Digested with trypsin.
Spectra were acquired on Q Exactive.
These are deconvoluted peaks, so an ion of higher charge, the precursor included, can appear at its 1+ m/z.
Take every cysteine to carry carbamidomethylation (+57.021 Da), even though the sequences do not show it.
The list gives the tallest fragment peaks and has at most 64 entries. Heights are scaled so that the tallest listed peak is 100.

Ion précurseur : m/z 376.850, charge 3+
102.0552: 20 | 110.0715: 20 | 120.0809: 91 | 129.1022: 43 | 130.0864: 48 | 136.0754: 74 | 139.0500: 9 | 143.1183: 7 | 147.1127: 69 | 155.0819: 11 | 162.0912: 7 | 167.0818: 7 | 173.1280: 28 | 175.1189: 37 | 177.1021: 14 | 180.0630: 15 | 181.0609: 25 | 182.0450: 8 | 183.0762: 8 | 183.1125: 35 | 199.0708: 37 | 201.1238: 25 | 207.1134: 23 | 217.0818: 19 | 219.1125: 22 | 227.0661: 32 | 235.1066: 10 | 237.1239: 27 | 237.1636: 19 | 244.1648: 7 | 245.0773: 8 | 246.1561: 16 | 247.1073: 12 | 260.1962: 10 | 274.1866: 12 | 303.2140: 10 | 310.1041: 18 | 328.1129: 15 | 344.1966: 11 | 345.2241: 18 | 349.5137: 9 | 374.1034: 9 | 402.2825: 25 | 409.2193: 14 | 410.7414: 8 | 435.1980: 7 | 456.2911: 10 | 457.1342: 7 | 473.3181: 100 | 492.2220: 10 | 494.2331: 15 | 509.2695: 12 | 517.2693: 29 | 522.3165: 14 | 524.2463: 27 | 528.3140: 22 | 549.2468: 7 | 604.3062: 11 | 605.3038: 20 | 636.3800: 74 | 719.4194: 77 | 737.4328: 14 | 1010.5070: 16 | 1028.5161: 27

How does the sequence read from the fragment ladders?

The 3+ precursor at m/z 376.850 corresponds to a neutral mass of 1127.528 Da.

The y series goes from the C-terminus, and its starting value is water plus a proton (19.018):
y1 147.1127: +128.0949 = K
y2 303.2140: +156.1013 = R
y3 402.2825: +99.0685 = V
y4 473.3181: +71.0356 = A
y5 636.3800: +163.0619 = Y
y6 737.4328: +101.0528 = T
Step from the final y ion to the whole peptide (MH+): 391.10 = an unassigned stretch

The steps fix [391.10 Da]TYAVRK, where a mass stands for residues that they leave open.

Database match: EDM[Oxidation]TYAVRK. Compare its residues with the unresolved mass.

Gap 391.10 -> EDM[Oxidation] (391.105)
Whole peptide: calculated 1127.528 Da, measured 1127.528.

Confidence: 99%
Identified fragments: a1 (102.06); y1-18 (129.10); y1-17 (130.09); immonium Y (136.08); y1 (147.11); int(YA-28) (207.11); a2 (217.08); b2-18 (227.07); int(YA) (235.11); y4(2+) (237.16); b2 (245.08); y2 (303.21); b3-64 (328.11); b3-18 (374.10); y3 (402.28); y4-17 (456.29); y4 (473.32); y5 (636.38); y6-18 (719.42); y6 (737.43)